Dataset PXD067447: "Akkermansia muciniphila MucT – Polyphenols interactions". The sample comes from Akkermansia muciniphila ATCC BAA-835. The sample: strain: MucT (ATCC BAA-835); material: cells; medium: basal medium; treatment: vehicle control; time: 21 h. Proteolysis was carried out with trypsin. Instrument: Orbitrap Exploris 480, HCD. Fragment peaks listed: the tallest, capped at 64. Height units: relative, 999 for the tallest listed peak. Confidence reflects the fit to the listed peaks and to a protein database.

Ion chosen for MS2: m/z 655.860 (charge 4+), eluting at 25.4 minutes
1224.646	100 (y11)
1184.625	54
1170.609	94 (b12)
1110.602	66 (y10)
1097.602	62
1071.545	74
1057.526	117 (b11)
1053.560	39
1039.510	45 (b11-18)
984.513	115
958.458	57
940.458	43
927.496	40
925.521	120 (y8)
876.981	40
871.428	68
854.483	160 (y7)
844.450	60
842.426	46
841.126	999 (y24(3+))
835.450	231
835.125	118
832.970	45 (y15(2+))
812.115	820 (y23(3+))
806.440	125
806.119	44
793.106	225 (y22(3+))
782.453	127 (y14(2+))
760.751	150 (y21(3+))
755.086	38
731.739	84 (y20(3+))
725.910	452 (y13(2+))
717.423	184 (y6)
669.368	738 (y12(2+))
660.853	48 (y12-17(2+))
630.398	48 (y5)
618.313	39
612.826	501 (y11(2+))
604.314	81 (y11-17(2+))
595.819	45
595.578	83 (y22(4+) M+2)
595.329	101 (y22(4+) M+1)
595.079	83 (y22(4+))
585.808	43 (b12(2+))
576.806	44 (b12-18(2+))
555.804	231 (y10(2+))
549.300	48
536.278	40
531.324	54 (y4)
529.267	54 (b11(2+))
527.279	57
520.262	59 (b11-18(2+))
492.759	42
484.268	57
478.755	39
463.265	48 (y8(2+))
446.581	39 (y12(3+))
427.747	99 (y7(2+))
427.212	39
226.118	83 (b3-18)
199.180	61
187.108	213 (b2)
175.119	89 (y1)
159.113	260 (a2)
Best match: VSGPSGSRDLTIIINGQAHSVKVER
Probability correct: 99%
Next best: none close
Share of listed intensity explained: 80%; From protein: Methylmalonyl-CoA carboxytransferase (Amuc_2034, B2UP73); Protein positions: 481-505; Protein's organism: Akkermansia muciniphila; Neutral mass: 2619.411 Da; Order taken from the database: G6-L10, G16-Q17, K22-E24